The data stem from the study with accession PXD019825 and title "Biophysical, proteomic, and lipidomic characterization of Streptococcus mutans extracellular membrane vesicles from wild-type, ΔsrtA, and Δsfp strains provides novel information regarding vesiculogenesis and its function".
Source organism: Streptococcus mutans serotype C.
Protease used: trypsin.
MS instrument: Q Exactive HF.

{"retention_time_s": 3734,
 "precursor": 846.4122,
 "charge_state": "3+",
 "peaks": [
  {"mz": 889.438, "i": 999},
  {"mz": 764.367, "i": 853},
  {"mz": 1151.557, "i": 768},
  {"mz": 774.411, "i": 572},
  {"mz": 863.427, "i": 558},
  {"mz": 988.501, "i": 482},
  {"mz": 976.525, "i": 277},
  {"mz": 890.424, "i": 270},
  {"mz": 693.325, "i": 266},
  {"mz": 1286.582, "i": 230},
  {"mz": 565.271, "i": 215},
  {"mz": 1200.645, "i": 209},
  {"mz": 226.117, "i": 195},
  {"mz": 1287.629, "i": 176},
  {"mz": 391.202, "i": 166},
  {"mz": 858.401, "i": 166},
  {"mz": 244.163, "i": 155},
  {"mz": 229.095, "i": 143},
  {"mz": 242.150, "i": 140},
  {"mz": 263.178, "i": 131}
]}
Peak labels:
  244.163 y2 +PK
  391.202 y3 +M[Oxidation]
  1286.582 y12
  565.271 b5
  693.325 b6 +Q
  764.367 b7 +A
  863.427 b8 +V
  976.525 b9 +I
Candidate peptides:
#1 NHELAQAVIQM[Oxidation]GSSSDYTVVM[Oxidation]PK (very likely)
Modifications: oxidation on M11 and oxidation on M21; Elemental formula: C107H173N29O38S2; Bond coverage: 8 of 22; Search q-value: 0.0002; From protein: Maltose/maltodextrin ABC transporter, sugar-binding protein MalX (malX, Q8DT28); Position in protein: 350-372; Order not fixed by the main ion series: N1-A5, Q10-M11, G12-V20, P22-K23